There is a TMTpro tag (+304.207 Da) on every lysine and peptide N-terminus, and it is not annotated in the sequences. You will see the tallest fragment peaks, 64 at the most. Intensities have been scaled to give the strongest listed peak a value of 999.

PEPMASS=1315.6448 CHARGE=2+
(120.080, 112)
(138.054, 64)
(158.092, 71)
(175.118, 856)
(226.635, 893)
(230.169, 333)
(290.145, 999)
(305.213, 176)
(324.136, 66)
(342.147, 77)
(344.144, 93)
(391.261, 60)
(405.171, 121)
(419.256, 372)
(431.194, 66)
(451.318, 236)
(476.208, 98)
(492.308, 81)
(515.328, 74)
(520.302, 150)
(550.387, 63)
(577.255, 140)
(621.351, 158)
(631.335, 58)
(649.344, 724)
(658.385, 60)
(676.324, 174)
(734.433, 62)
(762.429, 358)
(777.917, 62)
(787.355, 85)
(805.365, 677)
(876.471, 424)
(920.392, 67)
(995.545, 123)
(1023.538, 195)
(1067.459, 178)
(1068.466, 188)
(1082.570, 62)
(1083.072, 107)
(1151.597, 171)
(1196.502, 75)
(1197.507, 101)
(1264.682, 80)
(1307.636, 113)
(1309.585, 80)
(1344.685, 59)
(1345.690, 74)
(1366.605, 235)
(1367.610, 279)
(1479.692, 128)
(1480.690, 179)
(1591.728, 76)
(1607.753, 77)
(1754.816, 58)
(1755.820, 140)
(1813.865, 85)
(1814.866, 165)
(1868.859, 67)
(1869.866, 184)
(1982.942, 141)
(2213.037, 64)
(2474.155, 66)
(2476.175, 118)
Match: NTEINFQLGIEFDEVTADDR, confident
Share of listed intensity explained: 71%
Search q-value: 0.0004
Residues whose order the peaks leave open: none
Fragment assignments: [(290.145, "y2"), (175.118, "y1"), (649.344, "b3"), (805.365, "y7"), (876.471, "b5"), (419.256, "b1"), (762.429, "b4"), (1367.610, "y12 13C"), (1366.605, "y12"), (1023.538, "b6"), (1068.466, "y9 13C"), (1480.690, "y13 13C"), (1067.459, "y9"), (305.213, "whole tag"), (676.324, "y6"), (1151.597, "b7"), (621.351, "a3"), (520.302, "b2"), (577.255, "y5"), (1479.692, "y13"), (995.545, "a6"), (405.171, "y3"), (120.080, "immonium F"), (1197.507, "y10 13C"), (476.208, "y4"), (344.144, "internal DEV"), (787.355, "y7-H2O"), (492.308, "a2"), (1309.585, "y11"), (1264.682, "b8"), (1607.753, "y14"), (1196.502, "y10"), (158.092, "y1-NH3"), (920.392, "y8"), (1868.859, "y16"), (734.433, "a4"), (391.261, "a1"), (631.335, "b3-H2O"), (1754.816, "y15")]

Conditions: The origin of the sample is Mus musculus. The study examines how protein solubility changes in mouse soleus muscle during aging, profiling soluble and insoluble (insolubilome) protein fractions. Samples were multiplexed with 18-plex TMT, so each run holds a mix of conditions; the runs are basic pH reverse phase fractions of one TMT mix. Experimental condition: run type: fraction series; material: soleus muscle; fraction: 54. The proteins had been digested by trypsin. The instrument in this experiment was Orbitrap Exploris 480; ions were fragmented by HCD.